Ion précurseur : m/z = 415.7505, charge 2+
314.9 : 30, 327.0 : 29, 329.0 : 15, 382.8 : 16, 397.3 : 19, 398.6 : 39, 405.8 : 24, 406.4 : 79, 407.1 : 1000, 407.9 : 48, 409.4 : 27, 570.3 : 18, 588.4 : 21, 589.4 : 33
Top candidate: no confident match
Precursor neutral mass: 829.486 Da

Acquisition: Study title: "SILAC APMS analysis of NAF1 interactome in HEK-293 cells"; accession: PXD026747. Species of origin: Homo sapiens. Sample conditions: strain: Flp-In T-REx 293; material: cells; time: 3 h induction. Enzyme used for proteolysis: trypsin. Acquired on LTQ Orbitrap Elite. Fragments were measured at unit resolution, so match them within 0.5 m/z.